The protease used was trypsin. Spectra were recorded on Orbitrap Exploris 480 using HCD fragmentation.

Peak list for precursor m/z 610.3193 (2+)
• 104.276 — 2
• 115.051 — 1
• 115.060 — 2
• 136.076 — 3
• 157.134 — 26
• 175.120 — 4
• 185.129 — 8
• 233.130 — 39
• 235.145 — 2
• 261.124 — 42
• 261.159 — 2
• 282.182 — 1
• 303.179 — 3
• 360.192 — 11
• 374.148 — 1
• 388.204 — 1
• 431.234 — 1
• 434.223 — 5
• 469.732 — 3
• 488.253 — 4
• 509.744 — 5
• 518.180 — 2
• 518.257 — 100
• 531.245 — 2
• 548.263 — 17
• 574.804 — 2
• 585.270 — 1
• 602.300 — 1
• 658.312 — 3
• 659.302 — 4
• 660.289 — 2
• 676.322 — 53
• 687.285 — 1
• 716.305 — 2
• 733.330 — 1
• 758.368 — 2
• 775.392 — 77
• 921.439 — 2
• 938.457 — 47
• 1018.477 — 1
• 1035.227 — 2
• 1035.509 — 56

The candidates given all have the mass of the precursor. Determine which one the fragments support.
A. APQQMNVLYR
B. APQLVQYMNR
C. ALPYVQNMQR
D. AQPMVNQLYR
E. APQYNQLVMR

C, sequence ALPYVQNMQR.

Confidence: 99%
Labelled peaks:
* 175.120 = y1
* 303.179 = y2
* 434.223 = y3
* 548.263 = y4
* 676.322 = y5
* 775.392 = y6
* 388.204 = y6 2+
* 938.457 = y7
* 469.732 = y7 2+
* 1035.509 = y8
* 518.257 = y8 2+
* 574.804 = y9 2+
* 185.129 = b2
* 282.182 = b3
* 659.302 = y5-NH3
* 758.368 = y6-NH3
* 921.439 = y7-NH3
* 1018.477 = y8-NH3
* 509.744 = y8-NH3 2+
* 157.134 = a2
* 233.130 = int(PY-CO)
* 261.124 = int(PY)
* 360.192 = int(PYV)
* 488.253 = int(PYVQ)
* 602.300 = int(PYVQN)
* 136.076 = immonium Y